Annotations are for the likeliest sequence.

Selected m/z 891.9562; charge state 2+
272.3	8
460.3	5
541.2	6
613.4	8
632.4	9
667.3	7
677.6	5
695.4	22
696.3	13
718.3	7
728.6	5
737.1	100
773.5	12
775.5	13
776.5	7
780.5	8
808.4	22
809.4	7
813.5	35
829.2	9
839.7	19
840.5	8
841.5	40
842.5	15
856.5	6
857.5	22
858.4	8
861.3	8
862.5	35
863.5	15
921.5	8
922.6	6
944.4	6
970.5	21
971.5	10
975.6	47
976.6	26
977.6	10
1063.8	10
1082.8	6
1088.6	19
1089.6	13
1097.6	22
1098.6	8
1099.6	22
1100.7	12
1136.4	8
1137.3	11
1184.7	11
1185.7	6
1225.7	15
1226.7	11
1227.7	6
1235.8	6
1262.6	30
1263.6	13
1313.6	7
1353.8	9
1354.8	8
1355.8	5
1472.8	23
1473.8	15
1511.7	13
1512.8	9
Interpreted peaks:
y9	975.6
y8	862.5
y9 M+1	976.6
b7	695.4
b8	808.4
y10	1088.6
y11	1225.7
y10 M+1	1089.6
b15	1511.7
b7 M+1	696.3
y7	775.5
y11 M+1	1226.7
y13	1353.8
b15 M+1	1512.8
b9	921.5
y2	272.3
a8	780.5
y11++	613.4
y7 M+1	776.5
b8 M+1	809.4
a7	667.3
y6	718.3
b9 M+1	922.6
b13	1235.8
b6-NH3	541.2
y13++	677.6
Best hit: GSE(+57.02)VGAHILSGAVFEPR
How sure: low
Other contenders: (+57.02)-GSEVGAHILSGAVFEPR [very low]
The peaks do not settle the modification site.
Precursor neutral mass: 1781.898 Da

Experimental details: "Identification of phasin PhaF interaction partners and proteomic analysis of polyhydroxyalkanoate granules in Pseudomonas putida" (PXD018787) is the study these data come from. organism=Pseudomonas putida KT2440. Recorded for this sample: strain: KT2440; material: PHA granules; medium: M63 nitrogen-limited minimal medium with 15 mM sodium octanoate; time: 24 hours; extract: sucrose gradient granule isolation. Peptides were generated by digestion with trypsin. How were the spectra acquired? On LTQ Orbitrap Velos, using CID. Fragments were measured at unit resolution, so match them within 0.5 m/z.